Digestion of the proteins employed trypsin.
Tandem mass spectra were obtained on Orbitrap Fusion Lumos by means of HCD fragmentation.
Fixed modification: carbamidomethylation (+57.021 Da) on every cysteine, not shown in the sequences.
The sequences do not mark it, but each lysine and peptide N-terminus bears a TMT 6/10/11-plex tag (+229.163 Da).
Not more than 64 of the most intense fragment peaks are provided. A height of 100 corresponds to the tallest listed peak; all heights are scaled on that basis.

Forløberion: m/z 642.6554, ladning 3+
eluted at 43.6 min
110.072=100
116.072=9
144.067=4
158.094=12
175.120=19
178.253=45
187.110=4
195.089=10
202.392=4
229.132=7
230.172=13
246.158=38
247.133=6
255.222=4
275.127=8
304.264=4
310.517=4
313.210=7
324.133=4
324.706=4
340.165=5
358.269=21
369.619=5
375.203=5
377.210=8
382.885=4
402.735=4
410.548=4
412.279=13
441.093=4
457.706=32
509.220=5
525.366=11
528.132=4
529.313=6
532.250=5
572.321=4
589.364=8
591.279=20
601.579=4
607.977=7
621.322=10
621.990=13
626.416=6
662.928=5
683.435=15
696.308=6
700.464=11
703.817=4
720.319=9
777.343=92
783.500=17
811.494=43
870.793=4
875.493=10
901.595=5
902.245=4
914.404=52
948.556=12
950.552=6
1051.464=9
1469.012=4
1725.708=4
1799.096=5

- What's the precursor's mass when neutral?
  From (m/z − 1.00728) × 3 we get 1924.944 Da.

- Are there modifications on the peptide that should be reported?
  Yes, it bears oxidation on M1.

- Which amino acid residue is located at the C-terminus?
  R = arginine.

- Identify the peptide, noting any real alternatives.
  M[Oxidation]VLTGQHHGESEEAR (99%)

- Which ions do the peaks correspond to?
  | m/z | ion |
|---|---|
| 175.120 | y1+ |
| 246.158 | y2+ |
| 375.203 | y3+ |
| 591.279 | y5+ |
| 720.319 | y6+ |
| 777.343 | y7+ |
| 914.404 | y8+ |
| 457.706 | y8++ |
| 1051.464 | y9+ |
| 377.210 | b1+ |
| 589.364 | b3+ |
| 875.493 | b6+ |
| 158.094 | y1-NH3+ |
| 229.132 | y2-NH3+ |
| 412.279 | b2-CH4SO+ |
| 525.366 | b3-CH4SO+ |
| 626.416 | b4-CH4SO+ |
| 683.435 | b5-CH4SO+ |
| 811.494 | b6-CH4SO+ |
| 948.556 | b7-CH4SO+ |
| 621.322 | precursor-CH4SO+++ |
| 195.089 | internal-HG |
| 247.133 | internal-HH-CO |
| 275.127 | internal-HH |
| 324.133 | internal-HGE |
| 110.072 | imm. H |
| 230.172 | cleaved tag |

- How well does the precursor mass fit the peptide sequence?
  Calculation gives m/z 642.6494, hence an error of +9.3 ppm.